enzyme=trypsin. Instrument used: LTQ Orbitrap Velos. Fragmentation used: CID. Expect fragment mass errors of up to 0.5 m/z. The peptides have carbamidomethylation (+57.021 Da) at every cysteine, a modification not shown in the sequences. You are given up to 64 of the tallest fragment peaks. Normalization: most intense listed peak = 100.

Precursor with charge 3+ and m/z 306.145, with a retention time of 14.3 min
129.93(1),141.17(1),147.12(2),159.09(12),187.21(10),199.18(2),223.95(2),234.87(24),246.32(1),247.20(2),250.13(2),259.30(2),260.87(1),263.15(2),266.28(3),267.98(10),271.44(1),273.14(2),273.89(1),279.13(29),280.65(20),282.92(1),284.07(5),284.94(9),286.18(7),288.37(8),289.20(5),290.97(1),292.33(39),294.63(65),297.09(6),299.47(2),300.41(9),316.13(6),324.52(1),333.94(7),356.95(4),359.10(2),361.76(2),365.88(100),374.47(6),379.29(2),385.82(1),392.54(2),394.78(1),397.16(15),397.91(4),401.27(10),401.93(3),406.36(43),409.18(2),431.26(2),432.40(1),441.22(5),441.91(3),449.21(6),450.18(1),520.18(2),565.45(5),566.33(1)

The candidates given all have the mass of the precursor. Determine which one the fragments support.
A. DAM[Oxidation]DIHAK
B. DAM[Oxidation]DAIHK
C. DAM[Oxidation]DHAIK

Choice B (DAM[Oxidation]DAIHK). b and y ions matched: 9 for A, 13 for B and 9 for C.

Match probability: 0.99
Peak assignments: 284.07 y2, 397.16 y3, 234.87 y4^2, 292.33 y5^2, 365.88 y6^2, 401.27 y7^2, 267.98 y7^3, 187.21 b2, 333.94 b3, 449.21 b4, 159.09 a2, 300.41 parent-18^3, 450.18 b4 M+1